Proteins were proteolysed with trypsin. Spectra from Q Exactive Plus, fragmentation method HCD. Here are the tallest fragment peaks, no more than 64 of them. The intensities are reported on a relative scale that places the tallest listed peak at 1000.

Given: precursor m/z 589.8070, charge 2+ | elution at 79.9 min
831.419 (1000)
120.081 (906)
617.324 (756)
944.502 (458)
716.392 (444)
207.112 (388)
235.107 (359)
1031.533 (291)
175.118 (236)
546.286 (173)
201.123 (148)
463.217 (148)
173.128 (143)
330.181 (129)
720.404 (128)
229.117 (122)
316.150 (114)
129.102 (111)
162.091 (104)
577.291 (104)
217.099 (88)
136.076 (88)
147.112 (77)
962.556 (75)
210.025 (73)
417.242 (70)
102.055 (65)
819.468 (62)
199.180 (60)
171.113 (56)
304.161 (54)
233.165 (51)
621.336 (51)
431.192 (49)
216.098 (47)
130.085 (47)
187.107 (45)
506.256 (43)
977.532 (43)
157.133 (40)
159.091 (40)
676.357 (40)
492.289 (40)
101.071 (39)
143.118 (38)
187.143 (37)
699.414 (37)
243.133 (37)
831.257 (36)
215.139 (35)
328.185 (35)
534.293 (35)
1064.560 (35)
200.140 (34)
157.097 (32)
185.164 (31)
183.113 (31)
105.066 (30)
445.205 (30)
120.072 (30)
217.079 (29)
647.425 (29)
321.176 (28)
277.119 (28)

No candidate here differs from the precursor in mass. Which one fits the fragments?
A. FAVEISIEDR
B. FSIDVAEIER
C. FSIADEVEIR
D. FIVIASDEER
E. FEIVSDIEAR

B fits best. Series b and y, matched ions: 2 for A, 11 for B, 6 for C, 3 for D and 3 for E.

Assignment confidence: firm
Peaks accounted for:
102.055,immonium E
120.081,immonium F
143.118,int VA-CO
171.113,int VA
173.128,int SI-CO
175.118,y1
183.113,int SI-H2O
201.123,int SI
207.112,a2
215.139,int EI-CO
217.099,b2-H2O
229.117,int ID
235.107,b2
243.133,int EI
304.161,y2
316.150,int SID
328.185,int IDV
330.181,b3-H2O
417.242,y3
445.205,b4-H2O
463.217,b4
546.286,y4
617.324,y5
716.392,y6
831.419,y7
944.502,y8
1031.533,y9